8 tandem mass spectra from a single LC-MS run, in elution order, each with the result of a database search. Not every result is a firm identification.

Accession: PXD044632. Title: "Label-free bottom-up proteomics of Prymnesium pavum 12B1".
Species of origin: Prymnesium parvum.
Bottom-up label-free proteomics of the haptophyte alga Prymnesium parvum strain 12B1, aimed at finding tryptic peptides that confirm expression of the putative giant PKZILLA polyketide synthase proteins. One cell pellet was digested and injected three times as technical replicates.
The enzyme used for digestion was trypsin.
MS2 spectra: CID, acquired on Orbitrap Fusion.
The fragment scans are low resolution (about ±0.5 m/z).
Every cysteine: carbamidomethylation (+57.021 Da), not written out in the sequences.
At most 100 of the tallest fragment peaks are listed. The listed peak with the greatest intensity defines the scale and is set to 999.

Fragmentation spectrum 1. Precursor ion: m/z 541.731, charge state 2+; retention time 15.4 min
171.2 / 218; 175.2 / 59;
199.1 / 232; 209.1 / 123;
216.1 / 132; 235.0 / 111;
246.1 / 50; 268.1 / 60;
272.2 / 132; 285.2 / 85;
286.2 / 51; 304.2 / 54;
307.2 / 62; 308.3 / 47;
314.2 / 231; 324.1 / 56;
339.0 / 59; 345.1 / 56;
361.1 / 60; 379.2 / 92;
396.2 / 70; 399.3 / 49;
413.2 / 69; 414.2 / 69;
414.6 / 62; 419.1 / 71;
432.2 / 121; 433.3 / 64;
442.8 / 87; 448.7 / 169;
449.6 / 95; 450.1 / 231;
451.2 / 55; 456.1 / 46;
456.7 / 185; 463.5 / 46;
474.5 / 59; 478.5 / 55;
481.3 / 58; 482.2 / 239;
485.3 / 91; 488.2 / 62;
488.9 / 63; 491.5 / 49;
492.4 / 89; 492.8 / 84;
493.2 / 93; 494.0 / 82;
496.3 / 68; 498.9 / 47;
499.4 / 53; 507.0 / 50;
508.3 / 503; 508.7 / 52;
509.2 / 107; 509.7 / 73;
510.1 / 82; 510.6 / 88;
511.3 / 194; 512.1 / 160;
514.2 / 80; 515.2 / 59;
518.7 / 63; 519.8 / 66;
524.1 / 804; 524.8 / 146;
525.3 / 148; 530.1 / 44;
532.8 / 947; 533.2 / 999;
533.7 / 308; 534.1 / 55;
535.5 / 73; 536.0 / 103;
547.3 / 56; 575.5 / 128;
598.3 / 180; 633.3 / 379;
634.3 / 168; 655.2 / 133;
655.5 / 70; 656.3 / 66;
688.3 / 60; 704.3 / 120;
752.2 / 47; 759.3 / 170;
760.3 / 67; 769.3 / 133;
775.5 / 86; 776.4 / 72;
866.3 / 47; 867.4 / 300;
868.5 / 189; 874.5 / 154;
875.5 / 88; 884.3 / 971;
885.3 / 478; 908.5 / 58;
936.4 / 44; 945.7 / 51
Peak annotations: none made
Top candidate: none found

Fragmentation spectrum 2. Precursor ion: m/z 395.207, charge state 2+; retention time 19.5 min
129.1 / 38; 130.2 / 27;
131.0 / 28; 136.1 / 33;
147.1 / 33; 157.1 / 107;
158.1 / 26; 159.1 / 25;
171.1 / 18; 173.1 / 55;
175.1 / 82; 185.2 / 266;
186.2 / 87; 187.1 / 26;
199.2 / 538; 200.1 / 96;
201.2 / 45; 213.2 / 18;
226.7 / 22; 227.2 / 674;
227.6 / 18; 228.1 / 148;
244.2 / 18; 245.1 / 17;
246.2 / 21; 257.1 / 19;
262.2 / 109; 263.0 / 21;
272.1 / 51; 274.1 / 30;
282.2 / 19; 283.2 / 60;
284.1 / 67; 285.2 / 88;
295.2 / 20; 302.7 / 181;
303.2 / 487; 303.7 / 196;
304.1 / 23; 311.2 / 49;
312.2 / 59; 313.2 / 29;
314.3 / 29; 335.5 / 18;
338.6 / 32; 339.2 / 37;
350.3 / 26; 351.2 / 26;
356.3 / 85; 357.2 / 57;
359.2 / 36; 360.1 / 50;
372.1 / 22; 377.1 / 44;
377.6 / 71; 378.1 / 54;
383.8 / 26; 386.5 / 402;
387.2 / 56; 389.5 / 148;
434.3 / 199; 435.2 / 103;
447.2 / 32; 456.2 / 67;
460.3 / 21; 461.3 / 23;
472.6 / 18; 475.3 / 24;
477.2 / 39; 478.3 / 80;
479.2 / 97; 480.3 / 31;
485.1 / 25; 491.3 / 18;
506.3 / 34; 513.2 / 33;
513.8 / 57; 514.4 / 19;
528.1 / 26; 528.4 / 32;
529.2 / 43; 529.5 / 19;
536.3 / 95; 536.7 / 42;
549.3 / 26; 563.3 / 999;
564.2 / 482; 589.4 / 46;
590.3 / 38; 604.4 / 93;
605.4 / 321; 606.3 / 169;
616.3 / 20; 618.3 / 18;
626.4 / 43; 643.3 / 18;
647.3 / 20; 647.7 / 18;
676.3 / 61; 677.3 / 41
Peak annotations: 175.1 [y1] | 262.2 [y2] | 434.3 [y4] | 563.3 [y5] | 676.3 [y6] | 227.2 [b2] | 356.3 [b3] | 157.1 [y1-H2O] | 359.2 [y3-H2O] | 360.1 [y3-NH3] | 199.2 [a2] | 386.5 [p-H2O++] | 564.2 [y5 13C]
Top candidate: LLEGDSR, high, 90%
Monoisotopic mass: 788.4028 Da

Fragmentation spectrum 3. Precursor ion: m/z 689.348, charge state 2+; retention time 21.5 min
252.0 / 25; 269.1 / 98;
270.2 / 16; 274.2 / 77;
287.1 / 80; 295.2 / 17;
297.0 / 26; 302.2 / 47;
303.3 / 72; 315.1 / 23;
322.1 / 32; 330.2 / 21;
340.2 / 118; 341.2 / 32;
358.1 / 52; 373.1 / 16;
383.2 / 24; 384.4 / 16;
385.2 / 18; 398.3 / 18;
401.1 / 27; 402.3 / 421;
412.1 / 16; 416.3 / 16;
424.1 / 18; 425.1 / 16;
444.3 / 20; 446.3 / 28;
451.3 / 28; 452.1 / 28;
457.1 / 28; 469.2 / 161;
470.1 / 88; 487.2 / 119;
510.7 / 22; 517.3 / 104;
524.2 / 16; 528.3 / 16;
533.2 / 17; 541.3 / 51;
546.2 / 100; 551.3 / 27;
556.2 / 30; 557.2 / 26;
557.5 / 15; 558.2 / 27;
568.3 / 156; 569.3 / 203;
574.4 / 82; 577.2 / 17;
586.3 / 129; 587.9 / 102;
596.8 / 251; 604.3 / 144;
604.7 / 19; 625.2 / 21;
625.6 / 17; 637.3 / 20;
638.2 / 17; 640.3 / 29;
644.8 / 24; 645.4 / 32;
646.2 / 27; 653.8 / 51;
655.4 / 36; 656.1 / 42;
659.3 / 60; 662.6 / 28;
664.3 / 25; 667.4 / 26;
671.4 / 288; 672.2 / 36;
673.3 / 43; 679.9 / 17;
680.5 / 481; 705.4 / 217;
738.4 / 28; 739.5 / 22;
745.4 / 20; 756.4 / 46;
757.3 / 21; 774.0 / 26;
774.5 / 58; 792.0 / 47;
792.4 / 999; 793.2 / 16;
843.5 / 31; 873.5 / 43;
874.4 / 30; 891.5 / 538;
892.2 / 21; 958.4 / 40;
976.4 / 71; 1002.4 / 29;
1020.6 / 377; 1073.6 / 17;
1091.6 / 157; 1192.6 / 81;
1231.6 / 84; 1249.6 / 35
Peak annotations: 303.3 [y2] | 402.3 [y3] | 1020.6 [y9] | 1091.6 [y10] | 546.2 [y10++] | 1249.6 [y12] | 287.1 [b3] | 659.3 [b7] | 976.4 [b10] | 1231.6 [b12] | 1002.4 [y9-H2O] | 269.1 [b3-H2O] | 340.2 [b4-H2O] | 958.4 [b10-H2O] | 330.2 [a4] | 680.5 [p-H2O++]
Top candidate: KSAADADESTVRK, very low, 35%

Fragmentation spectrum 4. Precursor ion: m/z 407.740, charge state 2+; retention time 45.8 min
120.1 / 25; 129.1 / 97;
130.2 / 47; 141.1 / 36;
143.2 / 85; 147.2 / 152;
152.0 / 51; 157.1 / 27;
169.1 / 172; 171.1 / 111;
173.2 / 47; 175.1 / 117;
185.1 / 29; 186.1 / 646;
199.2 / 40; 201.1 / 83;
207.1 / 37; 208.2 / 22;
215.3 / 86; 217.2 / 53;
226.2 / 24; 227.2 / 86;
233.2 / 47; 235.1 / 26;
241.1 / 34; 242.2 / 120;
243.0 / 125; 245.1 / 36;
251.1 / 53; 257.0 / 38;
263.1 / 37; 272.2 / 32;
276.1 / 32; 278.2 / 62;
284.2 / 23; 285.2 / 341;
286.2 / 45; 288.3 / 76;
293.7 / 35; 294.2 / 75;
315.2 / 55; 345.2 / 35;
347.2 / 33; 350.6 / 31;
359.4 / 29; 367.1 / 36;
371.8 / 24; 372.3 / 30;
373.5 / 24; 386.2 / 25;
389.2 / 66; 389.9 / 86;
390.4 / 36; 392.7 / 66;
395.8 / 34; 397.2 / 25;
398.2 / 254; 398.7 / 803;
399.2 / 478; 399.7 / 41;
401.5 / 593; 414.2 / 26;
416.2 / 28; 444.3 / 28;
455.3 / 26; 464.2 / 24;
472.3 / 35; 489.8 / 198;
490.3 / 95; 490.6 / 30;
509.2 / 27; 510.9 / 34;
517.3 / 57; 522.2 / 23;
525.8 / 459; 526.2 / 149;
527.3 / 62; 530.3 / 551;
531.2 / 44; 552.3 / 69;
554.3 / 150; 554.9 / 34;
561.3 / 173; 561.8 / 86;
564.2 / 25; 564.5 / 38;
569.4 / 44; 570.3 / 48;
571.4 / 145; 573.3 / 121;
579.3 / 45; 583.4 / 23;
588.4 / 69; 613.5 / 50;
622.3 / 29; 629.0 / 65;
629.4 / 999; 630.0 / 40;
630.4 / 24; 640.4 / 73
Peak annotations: 175.1 [y1] | 288.3 [y2] | 530.3 [y4] | 629.4 [y5] | 186.1 [b2] | 285.2 [b3] | 414.2 [b4] | 640.4 [b6] | 157.1 [y1-H2O] | 169.1 [b2-NH3] | 622.3 [b6-H2O] | 398.7 [p-H2O++] | 531.2 [y4 13C]
Top candidate: GQVELLR, moderate, 75%

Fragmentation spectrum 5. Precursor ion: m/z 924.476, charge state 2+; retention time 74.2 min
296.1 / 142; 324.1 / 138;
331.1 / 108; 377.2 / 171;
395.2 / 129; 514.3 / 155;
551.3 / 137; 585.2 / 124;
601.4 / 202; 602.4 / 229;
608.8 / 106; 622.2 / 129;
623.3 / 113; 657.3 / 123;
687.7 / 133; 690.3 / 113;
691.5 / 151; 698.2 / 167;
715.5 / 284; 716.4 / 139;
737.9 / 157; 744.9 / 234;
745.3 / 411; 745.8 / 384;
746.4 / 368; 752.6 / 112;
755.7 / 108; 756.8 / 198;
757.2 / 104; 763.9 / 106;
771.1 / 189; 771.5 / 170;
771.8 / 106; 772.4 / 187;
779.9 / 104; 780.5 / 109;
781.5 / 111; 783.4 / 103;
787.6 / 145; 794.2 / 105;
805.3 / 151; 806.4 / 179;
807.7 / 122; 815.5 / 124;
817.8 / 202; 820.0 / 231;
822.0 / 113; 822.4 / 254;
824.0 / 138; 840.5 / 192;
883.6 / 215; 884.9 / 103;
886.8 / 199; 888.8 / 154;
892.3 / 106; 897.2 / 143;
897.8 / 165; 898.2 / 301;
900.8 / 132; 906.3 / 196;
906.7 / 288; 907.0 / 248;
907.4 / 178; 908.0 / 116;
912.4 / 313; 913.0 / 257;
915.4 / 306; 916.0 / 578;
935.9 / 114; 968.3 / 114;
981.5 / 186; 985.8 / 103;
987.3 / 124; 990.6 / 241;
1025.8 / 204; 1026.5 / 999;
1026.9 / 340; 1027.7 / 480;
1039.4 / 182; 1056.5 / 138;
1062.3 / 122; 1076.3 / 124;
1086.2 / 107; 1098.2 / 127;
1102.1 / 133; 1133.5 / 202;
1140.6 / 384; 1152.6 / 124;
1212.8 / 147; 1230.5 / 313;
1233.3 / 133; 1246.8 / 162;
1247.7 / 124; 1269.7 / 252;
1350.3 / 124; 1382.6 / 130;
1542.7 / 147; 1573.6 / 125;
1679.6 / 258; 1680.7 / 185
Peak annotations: 602.4 [y5] | 715.5 [y6] | 1026.5 [y9] | 1140.6 [y10] | 1269.7 [y11] | 1382.6 [y12] | 840.5 [y15++] | 395.2 [b4] | 822.4 [b8] | 1133.5 [b11] | 1246.8 [b12] | 377.2 [b4-H2O] | 690.3 [b7-H2O] | 1542.7 [b15-NH3] | 551.3 [a6] | 916.0 [p-H2O++] | 716.4 [y6 13C] | 1247.7 [b12 13C]
Top candidate: APPEAIENPTLLQQGNR, high, 90%
Monoisotopic mass: 1846.9537 Da
Taxon: Prymnesium parvum

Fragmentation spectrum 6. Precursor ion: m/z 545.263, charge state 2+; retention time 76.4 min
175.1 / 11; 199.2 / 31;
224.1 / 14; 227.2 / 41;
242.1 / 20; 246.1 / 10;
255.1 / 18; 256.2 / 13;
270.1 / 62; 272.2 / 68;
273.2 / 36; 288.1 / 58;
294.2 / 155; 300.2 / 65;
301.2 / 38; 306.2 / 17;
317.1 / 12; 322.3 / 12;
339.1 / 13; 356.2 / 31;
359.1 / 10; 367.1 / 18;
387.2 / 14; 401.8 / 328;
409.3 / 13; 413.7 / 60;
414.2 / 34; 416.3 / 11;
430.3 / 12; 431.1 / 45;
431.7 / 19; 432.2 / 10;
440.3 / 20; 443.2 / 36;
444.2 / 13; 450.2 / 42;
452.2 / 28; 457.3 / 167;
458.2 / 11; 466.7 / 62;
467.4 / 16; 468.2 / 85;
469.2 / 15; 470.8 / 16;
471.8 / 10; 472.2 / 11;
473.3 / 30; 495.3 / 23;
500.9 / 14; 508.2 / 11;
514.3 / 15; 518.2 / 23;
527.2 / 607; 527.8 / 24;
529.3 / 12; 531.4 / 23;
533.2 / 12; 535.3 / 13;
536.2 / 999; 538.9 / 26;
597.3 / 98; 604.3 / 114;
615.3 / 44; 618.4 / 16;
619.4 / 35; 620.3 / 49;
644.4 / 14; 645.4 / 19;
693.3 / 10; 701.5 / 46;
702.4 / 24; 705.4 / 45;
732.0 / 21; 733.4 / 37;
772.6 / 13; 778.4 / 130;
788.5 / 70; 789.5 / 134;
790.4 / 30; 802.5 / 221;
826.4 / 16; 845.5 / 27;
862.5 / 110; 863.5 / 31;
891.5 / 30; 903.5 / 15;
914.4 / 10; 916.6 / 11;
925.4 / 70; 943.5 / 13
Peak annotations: 294.2 [y2] | 457.3 [y3] | 604.3 [y4] | 705.4 [y5] | 802.5 [y6] | 401.8 [y6++] | 288.1 [b3] | 440.3 [y3-NH3] | 270.1 [b3-H2O] | 468.2 [b5-H2O] | 615.3 [b6-H2O] | 778.4 [b7-H2O] | 925.4 [b8-H2O] | 536.2 [p-H2O++] | 458.2 [y3 13C] | 469.2 [b5-H2O 13C]
Top candidate: EGTPTFYFK, very high, 99%
Monoisotopic mass: 1088.5179 Da
Taxon: Prymnesium parvum

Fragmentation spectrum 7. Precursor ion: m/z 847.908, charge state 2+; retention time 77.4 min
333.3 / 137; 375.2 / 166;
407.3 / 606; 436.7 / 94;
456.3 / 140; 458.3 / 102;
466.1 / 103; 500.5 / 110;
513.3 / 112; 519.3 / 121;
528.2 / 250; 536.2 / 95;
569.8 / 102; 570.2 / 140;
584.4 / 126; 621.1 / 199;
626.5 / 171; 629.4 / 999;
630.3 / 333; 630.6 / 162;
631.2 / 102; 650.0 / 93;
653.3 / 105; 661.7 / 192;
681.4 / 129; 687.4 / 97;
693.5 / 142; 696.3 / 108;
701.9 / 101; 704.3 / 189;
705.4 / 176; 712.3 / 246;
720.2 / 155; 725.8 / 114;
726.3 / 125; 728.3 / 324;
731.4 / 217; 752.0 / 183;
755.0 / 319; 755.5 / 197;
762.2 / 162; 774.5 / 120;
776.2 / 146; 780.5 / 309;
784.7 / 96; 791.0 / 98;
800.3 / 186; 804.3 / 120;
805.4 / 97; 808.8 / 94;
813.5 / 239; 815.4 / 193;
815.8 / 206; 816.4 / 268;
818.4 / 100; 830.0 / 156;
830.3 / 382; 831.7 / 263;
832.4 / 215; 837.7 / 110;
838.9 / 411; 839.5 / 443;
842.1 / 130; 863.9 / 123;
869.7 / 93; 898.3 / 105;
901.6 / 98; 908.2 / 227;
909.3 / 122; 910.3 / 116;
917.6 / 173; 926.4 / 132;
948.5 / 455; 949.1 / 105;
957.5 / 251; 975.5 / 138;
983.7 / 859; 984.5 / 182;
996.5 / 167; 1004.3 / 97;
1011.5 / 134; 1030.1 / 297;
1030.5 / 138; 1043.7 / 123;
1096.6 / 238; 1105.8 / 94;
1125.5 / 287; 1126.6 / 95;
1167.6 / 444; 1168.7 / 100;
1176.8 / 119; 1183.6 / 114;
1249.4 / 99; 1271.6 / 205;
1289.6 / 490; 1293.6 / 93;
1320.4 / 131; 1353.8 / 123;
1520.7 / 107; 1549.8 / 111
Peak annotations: 681.4 [y7] | 926.4 [y9] | 983.7 [y10] | 1096.6 [y11] | 1167.6 [y12] | 584.4 [y12++] | 528.2 [b5] | 712.3 [b7] | 996.5 [b10-H2O] | 838.9 [p-H2O++] | 984.5 [y10 13C] | 1168.7 [y12 13C]
Top candidate: AQAAWALGNMSASTTSK, moderate, 80%

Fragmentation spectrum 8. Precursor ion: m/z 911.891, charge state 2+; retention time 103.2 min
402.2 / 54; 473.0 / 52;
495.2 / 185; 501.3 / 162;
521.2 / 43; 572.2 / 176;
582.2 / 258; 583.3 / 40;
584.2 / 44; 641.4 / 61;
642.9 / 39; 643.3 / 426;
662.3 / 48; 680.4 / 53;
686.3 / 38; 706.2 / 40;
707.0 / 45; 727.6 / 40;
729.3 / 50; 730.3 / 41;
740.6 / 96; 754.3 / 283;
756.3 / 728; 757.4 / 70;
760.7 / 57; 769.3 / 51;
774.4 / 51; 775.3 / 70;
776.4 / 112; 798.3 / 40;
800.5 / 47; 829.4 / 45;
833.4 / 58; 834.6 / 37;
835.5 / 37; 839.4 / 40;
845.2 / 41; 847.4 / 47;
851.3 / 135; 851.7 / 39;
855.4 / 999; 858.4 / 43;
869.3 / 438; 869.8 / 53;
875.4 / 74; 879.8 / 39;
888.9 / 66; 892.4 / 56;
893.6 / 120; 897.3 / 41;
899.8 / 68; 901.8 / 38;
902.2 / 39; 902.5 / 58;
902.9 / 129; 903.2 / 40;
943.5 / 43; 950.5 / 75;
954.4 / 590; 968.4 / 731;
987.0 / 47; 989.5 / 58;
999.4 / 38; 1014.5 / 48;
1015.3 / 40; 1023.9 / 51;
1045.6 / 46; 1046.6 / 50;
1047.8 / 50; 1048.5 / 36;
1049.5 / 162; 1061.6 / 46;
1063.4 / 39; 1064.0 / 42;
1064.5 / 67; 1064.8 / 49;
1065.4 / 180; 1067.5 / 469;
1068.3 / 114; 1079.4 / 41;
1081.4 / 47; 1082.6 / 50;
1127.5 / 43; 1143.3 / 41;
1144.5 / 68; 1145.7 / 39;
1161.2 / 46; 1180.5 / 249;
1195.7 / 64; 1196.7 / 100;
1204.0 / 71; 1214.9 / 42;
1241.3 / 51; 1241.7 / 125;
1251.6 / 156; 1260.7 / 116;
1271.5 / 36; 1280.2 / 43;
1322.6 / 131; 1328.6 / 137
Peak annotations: none made
Top candidate: no peptide assigned